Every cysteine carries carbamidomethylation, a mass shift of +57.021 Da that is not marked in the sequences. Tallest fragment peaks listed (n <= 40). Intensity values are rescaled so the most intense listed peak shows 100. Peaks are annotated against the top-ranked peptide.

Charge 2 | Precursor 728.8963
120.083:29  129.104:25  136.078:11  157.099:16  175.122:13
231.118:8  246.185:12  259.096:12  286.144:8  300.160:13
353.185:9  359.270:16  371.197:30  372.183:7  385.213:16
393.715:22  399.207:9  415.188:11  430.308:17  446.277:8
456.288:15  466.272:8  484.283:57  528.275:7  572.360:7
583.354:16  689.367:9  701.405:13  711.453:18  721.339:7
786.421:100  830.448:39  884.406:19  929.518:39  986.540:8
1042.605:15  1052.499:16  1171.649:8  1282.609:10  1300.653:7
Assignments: y1 at 175.122, y5 at 572.360, y6 at 701.405, y7 at 830.448, y8 at 929.518, y9 at 1042.605, y10 at 1171.649, b2 at 157.099, b3 at 286.144, b4 at 415.188, b5 at 528.275, b10-H2O at 1052.499, a2 at 129.104, int(EEL) at 372.183
Assignment: GVEELVEENAVLR
Probability correct: 99%
Molecular formula: C62H105N17O23; Calculated mass: 1455.7569 Da; Precursor error: +14.5 ppm; Cleavages seen: 8 of 12; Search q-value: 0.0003; Protein: Replication initiation control protein YabA (yabA, A0A2R8A3D8); Protein positions: 30-42; Organism: Carnobacterium divergens; Residues whose order the peaks leave open: G1-V2, N9-L12
Probable second peptide in the scan: KAYGWDYPAFTVPNEVATR (3+, m/z 729.04): y4 at 446.277, y6 at 689.367, b6 at 721.339, y7 at 786.421, b7 at 884.406, y9 at 986.540

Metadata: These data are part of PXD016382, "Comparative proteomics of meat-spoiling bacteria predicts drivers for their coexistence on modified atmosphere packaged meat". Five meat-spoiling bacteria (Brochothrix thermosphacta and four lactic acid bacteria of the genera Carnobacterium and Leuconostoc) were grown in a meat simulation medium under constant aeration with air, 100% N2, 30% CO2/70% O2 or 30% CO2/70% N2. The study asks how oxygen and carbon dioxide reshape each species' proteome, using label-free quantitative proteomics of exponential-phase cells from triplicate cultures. Experimental condition: material: bacterial cells; medium: meat simulation medium; time: exponential growth phase. Digestion enzyme: trypsin. Fragmentation was carried out by HCD, with Q Exactive HF-X as the instrument.